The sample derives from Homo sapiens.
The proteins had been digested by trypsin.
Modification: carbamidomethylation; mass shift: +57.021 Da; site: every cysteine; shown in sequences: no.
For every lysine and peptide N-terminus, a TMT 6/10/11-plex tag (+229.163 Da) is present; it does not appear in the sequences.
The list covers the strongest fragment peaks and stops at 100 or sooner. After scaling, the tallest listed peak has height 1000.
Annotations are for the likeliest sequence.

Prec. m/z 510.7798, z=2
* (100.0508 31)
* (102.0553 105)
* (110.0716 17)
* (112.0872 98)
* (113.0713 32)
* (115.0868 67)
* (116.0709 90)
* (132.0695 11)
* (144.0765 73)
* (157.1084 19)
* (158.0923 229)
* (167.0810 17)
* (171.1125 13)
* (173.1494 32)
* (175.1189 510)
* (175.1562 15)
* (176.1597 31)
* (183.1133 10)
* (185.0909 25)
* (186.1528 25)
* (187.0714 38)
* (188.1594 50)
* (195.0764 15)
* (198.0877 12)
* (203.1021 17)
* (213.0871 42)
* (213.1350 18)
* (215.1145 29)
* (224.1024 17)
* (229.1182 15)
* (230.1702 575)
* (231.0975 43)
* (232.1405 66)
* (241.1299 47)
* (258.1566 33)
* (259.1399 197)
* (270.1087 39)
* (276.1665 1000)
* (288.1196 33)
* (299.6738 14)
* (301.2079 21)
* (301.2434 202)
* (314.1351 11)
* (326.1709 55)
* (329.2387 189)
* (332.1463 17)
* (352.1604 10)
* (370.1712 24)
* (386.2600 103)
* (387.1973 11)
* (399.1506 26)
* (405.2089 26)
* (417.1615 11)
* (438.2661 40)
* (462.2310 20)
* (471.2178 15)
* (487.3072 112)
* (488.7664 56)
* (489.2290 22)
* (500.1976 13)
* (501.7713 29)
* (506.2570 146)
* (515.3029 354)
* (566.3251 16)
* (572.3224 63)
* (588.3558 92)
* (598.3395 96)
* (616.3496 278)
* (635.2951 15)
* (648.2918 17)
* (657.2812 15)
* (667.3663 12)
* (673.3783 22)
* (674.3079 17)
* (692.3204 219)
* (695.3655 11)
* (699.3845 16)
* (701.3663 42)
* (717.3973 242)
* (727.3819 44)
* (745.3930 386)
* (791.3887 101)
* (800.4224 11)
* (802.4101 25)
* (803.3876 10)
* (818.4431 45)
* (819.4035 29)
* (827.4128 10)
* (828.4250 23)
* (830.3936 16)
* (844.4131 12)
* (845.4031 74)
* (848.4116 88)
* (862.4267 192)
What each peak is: y1 = 175.1189, y2 = 276.1665, y3 = 405.2089, y4 = 506.2570, y5 = 635.2951, y6 = 692.3204, b1 = 329.2387, b2 = 386.2600, b3 = 515.3029, b4 = 616.3496, b5 = 745.3930, y1-H2O = 157.1084, y1-NH3 = 158.0923, y2-H2O = 258.1566, y2-NH3 = 259.1399, y3-H2O = 387.1973, y4-NH3 = 489.2290, y6-H2O = 674.3079, b4-H2O = 598.3395, b5-H2O = 727.3819, b6-H2O = 828.4250, a1 = 301.2434, a3 = 487.3072, a4 = 588.3558, a5 = 717.3973, parent-H2O^2+ = 501.7713, int GE = 187.0714, int ET-CO = 203.1021, int ET-H2O = 213.0871, int ET = 231.0975, int GET-H2O = 270.1087, int GET = 288.1196, int TET-H2O = 314.1351, int TET = 332.1463, int GETE = 417.1615, imm. E = 102.0553, imm. R-NH3 = 112.0872, whole tag = 230.1702
Best hit: VGETETR, very high
Modifications: only the fixed ones | Molecular formula: C39[13C]4H74N11[15N]O16 | Intensity explained: 75% | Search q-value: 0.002 | Species: Homo sapiens | Neutral mass: 1019.545 Da | Residues whose order the peaks leave open: none